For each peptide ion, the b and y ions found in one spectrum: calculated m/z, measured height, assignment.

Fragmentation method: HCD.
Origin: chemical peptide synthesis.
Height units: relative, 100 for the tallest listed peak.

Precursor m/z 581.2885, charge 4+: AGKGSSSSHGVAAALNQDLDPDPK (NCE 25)
147.11; 1 y1
244.17; 24 y2
390.20; 1 b14^3
427.89; 2 b15^3
456.25; 26 y4
464.22; 3 y8^2
465.90; 2 b16^3
478.23; 3 b11^2
508.59; 3 b17^3
513.75; 5 b12^2
521.25; 3 y9^2
546.93; 3 b18^3
549.27; 22 b13^2
571.27; 16 y5
575.28; 4 b7
577.79; 2 y10^2
584.79; 100 b14^2
641.33; 39 b15^2
684.36; 16 y6
698.35; 14 b16^2
762.38; 2 b17^2
799.38; 18 y7
819.90; 7 b18^2
927.44; 5 y8
933.95; 2 b20^2
1041.48; 2 y9

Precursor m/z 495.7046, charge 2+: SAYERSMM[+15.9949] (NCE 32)
159.08; 42 b2
166.05; 14 y1
297.09; 4 y2
322.14; 2 b3
347.66; 1 b6^2
384.13; 2 y3
416.67; 9 y6^2
540.23; 25 y4
607.28; 6 b5
669.27; 60 y5
694.32; 6 b6
832.33; 100 y6
903.37; 8 y7

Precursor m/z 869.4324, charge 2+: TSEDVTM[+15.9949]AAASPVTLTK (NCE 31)
147.11; 12 y1
189.09; 35 b2
248.16; 36 y2
318.13; 9 b3
361.24; 21 y3
433.16; 94 b4
462.29; 49 y4
532.22; 26 b5
553.30; 3 y11^2
603.82; 6 y12^2
633.27; 10 b6
658.41; 100 y6
745.45; 73 y7
780.31; 6 b7
816.48; 92 y8
887.52; 91 y9
922.38; 5 b9
958.56; 94 y10
993.42; 3 b10
1080.45; 2 b11
1105.59; 43 y11
1206.64; 79 y12
1305.71; 8 y13
1420.74; 5 y14